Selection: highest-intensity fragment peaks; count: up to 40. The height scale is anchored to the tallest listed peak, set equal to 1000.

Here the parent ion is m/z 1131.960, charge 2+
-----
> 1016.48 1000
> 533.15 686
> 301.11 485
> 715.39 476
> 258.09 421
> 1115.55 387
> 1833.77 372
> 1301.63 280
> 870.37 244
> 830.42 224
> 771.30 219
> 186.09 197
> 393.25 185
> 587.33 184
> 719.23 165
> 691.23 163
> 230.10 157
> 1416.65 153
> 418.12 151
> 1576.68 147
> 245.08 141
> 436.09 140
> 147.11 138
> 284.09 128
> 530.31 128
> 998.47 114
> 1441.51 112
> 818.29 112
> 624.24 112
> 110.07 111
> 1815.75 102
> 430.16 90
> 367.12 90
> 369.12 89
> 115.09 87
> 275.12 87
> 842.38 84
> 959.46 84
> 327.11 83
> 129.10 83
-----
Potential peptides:
#1 ANDEPC[+57.0215]C[+57.0215]DWVGEDGAGHFVK (99%)
Matched intensity: 84% | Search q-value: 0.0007 | Measured neutral mass: 2261.905 Da
Interpreted peaks: y1 = 147.11; y3 = 393.25; y4 = 530.31; y5 = 587.33; y7 = 715.39; y8 = 830.42; y9 = 959.46; y10 = 1016.48; y11 = 1115.55; y12 = 1301.63; y13 = 1416.65; y14 = 1576.68; y16 = 1833.77; b2 = 186.09; b3 = 301.11; b4 = 430.16; y1-H2O = 129.10; y10-H2O = 998.47; y16-H2O = 1815.75; b3-NH3 = 284.09; PC[+57.0215]-CO internal = 230.10; DE internal = 245.08; PC[+57.0215] internal = 258.09; PC[+57.0215]C[+57.0215] internal = 418.12; C[+57.0215]C[+57.0215]D internal = 436.09; PC[+57.0215]C[+57.0215]D internal = 533.15; PC[+57.0215]C[+57.0215]DW internal = 719.23; PC[+57.0215]C[+57.0215]DWV internal = 818.29; immonium H = 110.07

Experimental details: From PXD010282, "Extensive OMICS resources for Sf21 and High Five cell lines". Organisms in this study: Spodoptera frugiperda and Trichoplusia ni. Sample conditions: strain: Sf21; material: cells; extract: tryptic peptides, high pH reversed-phase prefractionated; method: MaxQuant Andromeda peak list, HCD FTMS. Peptides were produced with trypsin as the protease. The software merged each recognised isotope cluster into one peak at charge 1.